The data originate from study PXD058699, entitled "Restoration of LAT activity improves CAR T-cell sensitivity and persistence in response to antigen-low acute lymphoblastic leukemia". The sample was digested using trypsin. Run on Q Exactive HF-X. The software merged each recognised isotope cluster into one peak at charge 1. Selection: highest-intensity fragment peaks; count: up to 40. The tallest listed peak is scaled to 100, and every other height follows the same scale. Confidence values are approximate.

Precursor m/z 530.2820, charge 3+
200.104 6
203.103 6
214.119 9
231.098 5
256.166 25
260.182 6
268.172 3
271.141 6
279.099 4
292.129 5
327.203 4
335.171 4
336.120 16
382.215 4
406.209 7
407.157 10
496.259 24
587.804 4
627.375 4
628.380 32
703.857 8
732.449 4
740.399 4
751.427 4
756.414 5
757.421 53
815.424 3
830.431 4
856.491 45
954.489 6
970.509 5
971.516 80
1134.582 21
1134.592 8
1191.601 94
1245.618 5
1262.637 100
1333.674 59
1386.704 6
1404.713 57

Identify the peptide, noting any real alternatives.
ALAAAGYDVEK[+4.0251]NNSR[+6.0201], probability 0.99

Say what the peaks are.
[(200.104, "int(AAG)"), (214.119, "int(AAA)"), (256.166, "b3"), (268.172, "y2"), (271.141, "int(AAAG)"), (279.099, "int(YD)"), (292.129, "int(AGY)"), (327.203, "b4"), (336.120, "int(GYD)"), (382.215, "y3"), (407.157, "int(AGYD)"), (496.259, "y4"), (628.380, "y5"), (740.399, "y6-NH3"), (757.421, "y6"), (856.491, "y7"), (954.489, "y8-NH3"), (971.516, "y8"), (1134.582, "y9"), (1191.601, "y10"), (1245.618, "y11-NH3"), (1262.637, "y11"), (1333.674, "y12"), (1386.704, "y13-H2O"), (1404.713, "y13")]

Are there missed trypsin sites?
No site was missed.